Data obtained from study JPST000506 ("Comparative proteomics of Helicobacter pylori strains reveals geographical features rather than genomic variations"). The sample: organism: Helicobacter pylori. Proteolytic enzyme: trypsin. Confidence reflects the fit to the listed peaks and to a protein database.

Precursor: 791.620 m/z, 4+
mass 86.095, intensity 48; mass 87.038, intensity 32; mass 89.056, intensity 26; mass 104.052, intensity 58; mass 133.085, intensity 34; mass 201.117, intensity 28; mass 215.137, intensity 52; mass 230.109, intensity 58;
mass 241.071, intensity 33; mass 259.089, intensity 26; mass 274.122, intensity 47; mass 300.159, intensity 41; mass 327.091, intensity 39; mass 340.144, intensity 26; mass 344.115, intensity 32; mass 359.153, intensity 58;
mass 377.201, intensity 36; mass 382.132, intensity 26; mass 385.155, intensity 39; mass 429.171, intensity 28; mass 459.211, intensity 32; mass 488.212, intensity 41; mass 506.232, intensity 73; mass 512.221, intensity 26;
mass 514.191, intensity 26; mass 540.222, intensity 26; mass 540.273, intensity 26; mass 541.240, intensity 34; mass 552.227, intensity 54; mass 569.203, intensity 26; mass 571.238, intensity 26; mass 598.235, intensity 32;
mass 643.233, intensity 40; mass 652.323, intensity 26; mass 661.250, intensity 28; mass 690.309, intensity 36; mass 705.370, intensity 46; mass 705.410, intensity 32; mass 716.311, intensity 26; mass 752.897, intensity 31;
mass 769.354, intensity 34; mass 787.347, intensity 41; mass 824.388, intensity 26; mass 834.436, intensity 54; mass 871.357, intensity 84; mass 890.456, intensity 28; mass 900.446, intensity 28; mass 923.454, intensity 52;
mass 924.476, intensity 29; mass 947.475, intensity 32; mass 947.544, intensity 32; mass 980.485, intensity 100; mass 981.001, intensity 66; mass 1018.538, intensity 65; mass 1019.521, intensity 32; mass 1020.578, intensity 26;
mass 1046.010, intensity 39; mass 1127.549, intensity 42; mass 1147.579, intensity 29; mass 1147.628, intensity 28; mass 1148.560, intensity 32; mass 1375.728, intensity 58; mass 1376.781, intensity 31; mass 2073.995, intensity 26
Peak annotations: 980.49 [y18^2+] | 871.36 [b7-H2O] | 506.23 [y4] | 981.00 [y18^2+ isotope] | 1018.54 [y9] | 104.05 [immonium M] | 359.15 [TQE internal] | 834.44 [y7] | 923.45 [y17^2+] | 86.10 [immonium L/I] | 705.37 [y6] | 787.35 [prec-NH3^4+] | 300.16 [LDA internal] | 643.23 [b5-H2O] | 385.16 [b3-H2O] | 1046.01 [y19^2+] | 377.20 [y3] | 344.12 [NGGD internal] | 947.48 [y8] | 1147.58 [y10] | 661.25 [b5] | 514.19 [b4-H2O] | 2074.00 [y19-NH3]
Top hit: [+42.0106]-MTQEELDALMNGGDLENLEALEAKEETK, probability 90%
Modifications: acetylation on the N-terminus
Elemental formula: C131H215N33O53S2
Calculated monoisotopic mass: 3162.4584 Da
Bond coverage: 11 of 27
Measured neutral mass: 3162.451 Da
Order not fixed by the main ion series: M1-E5, L6-L9, G12-L18, A23-K24, E26-K28